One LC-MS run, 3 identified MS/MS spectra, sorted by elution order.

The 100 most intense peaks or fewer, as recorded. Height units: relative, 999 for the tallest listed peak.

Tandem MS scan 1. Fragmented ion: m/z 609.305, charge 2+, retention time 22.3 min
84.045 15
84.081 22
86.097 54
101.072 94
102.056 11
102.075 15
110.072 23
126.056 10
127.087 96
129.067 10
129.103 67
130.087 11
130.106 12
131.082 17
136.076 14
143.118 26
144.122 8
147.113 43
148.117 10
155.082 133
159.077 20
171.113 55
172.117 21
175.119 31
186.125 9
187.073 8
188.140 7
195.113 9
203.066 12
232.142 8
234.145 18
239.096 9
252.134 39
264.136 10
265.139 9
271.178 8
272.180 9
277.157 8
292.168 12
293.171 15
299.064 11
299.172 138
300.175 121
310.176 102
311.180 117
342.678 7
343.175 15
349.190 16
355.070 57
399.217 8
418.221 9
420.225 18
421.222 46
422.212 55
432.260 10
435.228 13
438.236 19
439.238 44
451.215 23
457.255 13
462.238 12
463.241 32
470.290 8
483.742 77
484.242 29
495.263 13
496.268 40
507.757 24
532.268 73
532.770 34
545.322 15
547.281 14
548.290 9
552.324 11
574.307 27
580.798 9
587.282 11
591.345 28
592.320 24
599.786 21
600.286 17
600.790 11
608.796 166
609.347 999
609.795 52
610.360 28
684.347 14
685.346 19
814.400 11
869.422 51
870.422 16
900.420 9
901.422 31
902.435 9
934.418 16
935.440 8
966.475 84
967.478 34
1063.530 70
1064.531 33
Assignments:
- y1+ +R, 175.12
- y9+, 869.42
- y10+ +P, 966.48
- y10++, 483.74
- y11+ +P, 1063.53
- y11++, 532.27
- y12++ +P, 580.80
- b2+ +GP, 155.08
- b3+ +P, 252.13
- b4+ +P, 349.19
- a2+, 127.09
- internal-PPP, 292.17
- internal-PPGPA, 420.23
- y10++ M+1, 484.24
- y11++ M+1, 532.77
- y9+ M+1, 870.42
- y10+ M+1, 967.48
- y11+ M+1, 1064.53
Putative peptide: GPPPPGPAGNNSR
Probability: 0.99
Probably co-isolated: SDISEHDSVAR, 2+, precursor 608.28. Ions: b2+ 203.07, y4+ 432.26, y5+ 547.28, y6+ 684.35, y8+ 900.42

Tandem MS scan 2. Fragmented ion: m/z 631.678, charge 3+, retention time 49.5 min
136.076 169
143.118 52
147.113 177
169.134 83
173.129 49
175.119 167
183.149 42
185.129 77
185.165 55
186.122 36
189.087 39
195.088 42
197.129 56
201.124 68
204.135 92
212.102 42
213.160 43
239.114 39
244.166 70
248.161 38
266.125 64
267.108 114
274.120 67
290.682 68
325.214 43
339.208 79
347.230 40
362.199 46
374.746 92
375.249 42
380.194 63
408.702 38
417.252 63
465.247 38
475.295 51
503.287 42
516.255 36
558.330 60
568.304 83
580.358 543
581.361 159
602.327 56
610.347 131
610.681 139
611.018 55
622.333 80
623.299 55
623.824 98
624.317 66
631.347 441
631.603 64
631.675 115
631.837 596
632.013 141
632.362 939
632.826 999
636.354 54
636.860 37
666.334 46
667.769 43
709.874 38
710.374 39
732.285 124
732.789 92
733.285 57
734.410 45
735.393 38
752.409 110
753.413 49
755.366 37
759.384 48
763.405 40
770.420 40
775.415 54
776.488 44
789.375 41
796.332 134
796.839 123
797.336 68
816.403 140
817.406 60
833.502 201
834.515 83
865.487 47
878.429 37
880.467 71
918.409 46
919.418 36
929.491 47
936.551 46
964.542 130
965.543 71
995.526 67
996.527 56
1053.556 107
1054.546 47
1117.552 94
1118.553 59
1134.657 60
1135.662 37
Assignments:
- y1+ +K, 147.11
- y2+ +G, 204.14
- y4+ +GT, 362.20
- y5+ +L, 475.30
- y6+ +M[Oxidation], 622.33
- y7+ +H, 759.38
- y7++, 380.19
- y8+ +G, 816.40
- y8++, 408.70
- y9+ +L, 929.49
- y9++, 465.25
- y11+ +GM, 1117.55
- b2+ +IV, 213.16
- b5+ +RPN, 580.36
- b5++, 290.68
- b6++ +P, 339.21
- b7+ +V, 776.49
- b8+ +G, 833.50
- b8++, 417.25
- b9+ +M, 964.54
- b11+ +LG, 1134.66
- b12++ +H, 636.35
- b13++ +M[Oxidation], 709.87
- y2-H2O+, 186.12
- y8-CH4SO+, 752.41
- y9-CH4SO+, 865.49
- y10-CH4SO+, 996.53
- y11-CH4SO+, 1053.56
- a2+, 185.17
- a9+, 936.55
- precursor-CH4SO+++, 610.35
- precursor+++, 631.68
- b5+ M+1, 581.36
- precursor-CH4SO+++ M+1, 610.68
- precursor-CH4SO+++ M+2, 611.02
- precursor+++ M+1, 632.01
- b12++ M+1, 636.86
- b13++ M+1, 710.37
- y8-CH4SO+ M+1, 753.41
- y8+ M+1, 817.41
- b9+ M+1, 965.54
- y11+ M+1, 1118.55
- b11+ M+1, 1135.66
Putative peptide: IVRPNPVGMLGHM[Oxidation]LGTGK
Probability: 0.99

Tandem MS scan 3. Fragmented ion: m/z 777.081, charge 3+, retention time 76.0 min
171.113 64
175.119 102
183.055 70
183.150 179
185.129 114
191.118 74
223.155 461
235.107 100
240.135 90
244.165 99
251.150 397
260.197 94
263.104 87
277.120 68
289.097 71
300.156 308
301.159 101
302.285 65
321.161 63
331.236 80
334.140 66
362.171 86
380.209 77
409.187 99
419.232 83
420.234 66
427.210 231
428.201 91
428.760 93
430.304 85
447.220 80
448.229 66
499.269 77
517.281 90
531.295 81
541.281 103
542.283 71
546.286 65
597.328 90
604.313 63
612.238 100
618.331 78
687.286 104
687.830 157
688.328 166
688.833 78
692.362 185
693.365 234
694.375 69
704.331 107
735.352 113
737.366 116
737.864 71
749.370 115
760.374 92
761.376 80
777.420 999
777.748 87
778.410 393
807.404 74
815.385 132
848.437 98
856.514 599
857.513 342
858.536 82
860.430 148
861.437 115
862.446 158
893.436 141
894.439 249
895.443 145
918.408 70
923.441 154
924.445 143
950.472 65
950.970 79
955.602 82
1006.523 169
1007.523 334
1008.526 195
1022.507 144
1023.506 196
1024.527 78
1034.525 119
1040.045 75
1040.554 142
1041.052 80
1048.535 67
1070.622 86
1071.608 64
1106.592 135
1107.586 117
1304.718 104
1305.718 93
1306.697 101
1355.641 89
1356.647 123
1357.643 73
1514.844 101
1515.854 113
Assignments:
- y2+ +LK, 260.20
- y3+ +A, 331.24
- y4+ +V, 430.30
- y8+, 856.51
- y8++, 428.76
- y10+ +DV, 1070.62
- y12+ +SF, 1304.72
- y14+ +PI, 1514.84
- y18++, 1040.05
- b2+ +HI, 251.15
- b5+ +FC[Carbamidomethyl]E, 687.29
- b6+ +K, 815.39
- b11++, 687.83
- b12++ +V, 737.37
- b16++, 950.47
- b3-H2O+, 380.21
- b7-H2O+, 894.44
- b8-H2O+, 1007.52
- b11-H2O+, 1356.65
- a2+, 223.16
- internal-FDV, 362.17
- internal-PTIDVA, 597.33
- b11++ M+1, 688.33
- b11++ M+2, 688.83
- b12++ M+1, 737.86
- y8+ M+1, 857.51
- b7-H2O+ M+1, 895.44
- b16++ M+1, 950.97
- b8-H2O+ M+1, 1008.53
- y18++ M+1, 1040.55
- y18++ M+2, 1041.05
- y12+ M+1, 1305.72
- b11-H2O+ M+1, 1357.64
- y14+ M+1, 1515.85
Putative peptide: HIFC[Carbamidomethyl]EKPISFDVPTIDVALK
Probability: 0.99
Probably co-isolated: ALDFVLSNPGYIDK, 2+, precursor 776.41. Ions: b2+ 185.13, b3+ 300.16, y6+ 692.36, y8+ 893.44, y9+ 1006.52

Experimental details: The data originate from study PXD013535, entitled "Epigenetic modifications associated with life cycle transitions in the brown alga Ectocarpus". The specimen is from Ectocarpus siliculosus. Sample conditions: strain: Ec32; material: histones from isolated nuclei; extract: acid-extracted histones, SDS-PAGE gel band, protease digest. For digestion, trypsin was used. For these measurements the instrument was Q Exactive HF-X and fragmentation was done by HCD.